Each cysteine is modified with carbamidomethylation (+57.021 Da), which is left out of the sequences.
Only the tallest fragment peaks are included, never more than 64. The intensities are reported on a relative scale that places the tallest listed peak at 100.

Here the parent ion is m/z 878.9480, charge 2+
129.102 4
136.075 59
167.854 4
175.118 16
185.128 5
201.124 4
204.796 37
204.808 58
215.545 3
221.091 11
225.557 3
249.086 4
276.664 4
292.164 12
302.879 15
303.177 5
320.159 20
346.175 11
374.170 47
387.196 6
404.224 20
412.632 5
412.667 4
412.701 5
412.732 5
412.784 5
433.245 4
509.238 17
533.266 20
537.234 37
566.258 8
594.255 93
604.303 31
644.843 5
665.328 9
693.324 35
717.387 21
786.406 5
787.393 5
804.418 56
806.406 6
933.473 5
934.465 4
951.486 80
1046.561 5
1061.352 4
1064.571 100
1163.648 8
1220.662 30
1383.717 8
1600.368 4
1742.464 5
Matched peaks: y(1) +R (175.12) | y(2) +Q (303.18) | y(3) +T (404.22) | y(4) +E (533.27) | y(5) +A (604.30) | y(6) +L (717.39) | y(7) +S (804.42) | y(8) +F (951.49) | y(9) +L (1064.57) | y(10) +V (1163.65) | y(11) +G (1220.66) | y(12) +Y (1383.72) | b(3) +(pyro)-QYV (374.17) | b(4) +Y (537.23) | b(5) +G (594.26) | b(6) +V (693.32) | b(7) +L (806.41) | y(3)-NH3 (387.20) | y(7)-H2O (786.41) | y(7)-NH3 (787.39) | y(8)-H2O (933.47) | y(8)-NH3 (934.47) | y(9)-H2O (1046.56) | a(3) (346.18) | a(4) (509.24) | a(5) (566.26) | a(6) (665.33) | LA internal (185.13) | SL internal (201.12) | YG internal (221.09) | VYG internal (320.16) | YGVL internal (433.25) | immonium Y (136.08)
Candidate sequences:
1. (pyro)-QYVYGVLFSLAETQR | secure, 99%
PTMs: cyclisation to pyroglutamate on the N-terminus; Chemical formula: C82H121N19O24; Share of listed intensity explained: 81%; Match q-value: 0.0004; Protein match: Constitutive coactivator of PPAR-gamma-like protein 2 (Fam120c, Q8C3F2); Protein positions: 654-668; Neutral mass: 1755.881 Da

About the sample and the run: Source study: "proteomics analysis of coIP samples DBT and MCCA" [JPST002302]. The sample derives from Mus musculus. Sample conditions: treatment: anti-MCCA antibody pull-down. Proteins were cut into peptides with trypsin. The fragmentation method was HCD, and the measurements were made on Q Exactive.